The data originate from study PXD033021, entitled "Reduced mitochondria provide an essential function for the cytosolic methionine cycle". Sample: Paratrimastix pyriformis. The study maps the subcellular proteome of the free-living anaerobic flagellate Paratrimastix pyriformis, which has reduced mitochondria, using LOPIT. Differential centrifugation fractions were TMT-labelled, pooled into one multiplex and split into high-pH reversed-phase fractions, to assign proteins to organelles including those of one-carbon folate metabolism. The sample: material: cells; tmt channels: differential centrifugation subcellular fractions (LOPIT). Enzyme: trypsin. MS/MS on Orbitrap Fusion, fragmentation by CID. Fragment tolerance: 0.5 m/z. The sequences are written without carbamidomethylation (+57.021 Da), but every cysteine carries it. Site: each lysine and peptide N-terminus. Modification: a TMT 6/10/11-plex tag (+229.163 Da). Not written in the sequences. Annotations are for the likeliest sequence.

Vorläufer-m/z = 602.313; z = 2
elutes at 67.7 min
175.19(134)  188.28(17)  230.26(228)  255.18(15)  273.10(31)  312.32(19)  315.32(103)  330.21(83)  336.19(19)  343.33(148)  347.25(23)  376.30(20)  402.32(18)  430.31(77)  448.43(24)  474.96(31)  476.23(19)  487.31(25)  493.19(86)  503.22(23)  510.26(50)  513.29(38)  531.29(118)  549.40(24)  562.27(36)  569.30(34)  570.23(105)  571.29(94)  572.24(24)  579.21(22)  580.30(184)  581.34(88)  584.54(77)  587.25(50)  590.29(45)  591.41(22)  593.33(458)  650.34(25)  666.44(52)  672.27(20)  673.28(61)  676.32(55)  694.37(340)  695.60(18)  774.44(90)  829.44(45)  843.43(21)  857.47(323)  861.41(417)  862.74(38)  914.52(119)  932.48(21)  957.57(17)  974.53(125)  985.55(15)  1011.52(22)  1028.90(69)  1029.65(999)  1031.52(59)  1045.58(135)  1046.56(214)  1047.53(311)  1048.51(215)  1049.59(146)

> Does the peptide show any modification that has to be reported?
Negative.

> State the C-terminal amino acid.
It is arginine (R).

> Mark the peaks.
175.19: y1
273.10: y2-NH3
315.32: a1
330.21: y3-NH3
343.33: b1
347.25: y3
402.32: a2
430.31: b2
493.19: y4-NH3
510.26: y4
513.29: b3-H2O
531.29: b3
593.33: precursor-H2O²⁺
666.44: a4
673.28: y5
694.37: b4
774.44: y6
843.43: y7-H2O
857.47: b5
861.41: y7
914.52: b6
1011.52: b7-H2O
1029.65: b7

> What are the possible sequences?
LSTYYGDR
ID confidence: very high, 99%

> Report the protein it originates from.
Malate dehydrogenase (PAPYR_213, A0ABQ8UWY7), residues 766 to 773.

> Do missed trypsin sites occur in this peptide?
No missed sites.